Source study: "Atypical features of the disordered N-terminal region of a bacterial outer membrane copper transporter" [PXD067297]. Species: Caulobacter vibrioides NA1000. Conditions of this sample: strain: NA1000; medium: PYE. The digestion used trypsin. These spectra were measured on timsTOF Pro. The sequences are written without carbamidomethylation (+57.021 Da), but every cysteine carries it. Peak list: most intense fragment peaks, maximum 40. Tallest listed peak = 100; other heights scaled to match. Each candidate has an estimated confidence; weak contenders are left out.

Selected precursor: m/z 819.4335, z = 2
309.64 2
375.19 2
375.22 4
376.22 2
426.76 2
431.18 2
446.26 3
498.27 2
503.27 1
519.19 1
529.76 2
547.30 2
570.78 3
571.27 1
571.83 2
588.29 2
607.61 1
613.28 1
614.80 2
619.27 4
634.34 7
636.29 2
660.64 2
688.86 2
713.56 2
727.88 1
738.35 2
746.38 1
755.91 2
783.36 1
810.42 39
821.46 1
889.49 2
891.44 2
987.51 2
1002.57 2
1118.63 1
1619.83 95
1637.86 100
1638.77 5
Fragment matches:
- y3, 375.22
- y4, 446.26
- y5, 547.30
- y6, 634.34
- y9, 889.49
- y10, 1002.57
- b6, 636.29
- b9, 891.44
- b14++, 688.86
- b15++, 746.38
- b6-NH3, 619.27
- b10-NH3, 987.51
- b12-NH3++, 588.29
- p-H2O++, 810.42
- p, 1637.86
Peptide: QGANQHLAAISTALDK (probable, 95%)
Formula: C69H116N22O24
Monoisotopic mass: 1636.8533 Da
Share of listed intensity explained: 55%
Cleavages seen: 9 of 15
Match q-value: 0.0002
Protein: Glucose-6-phosphate isomerase (pgi, B8GY92)
Observed mass: 1636.852 Da
Cleavage: one end was not made by the enzyme
Order not shown by the fragments: Q1-H6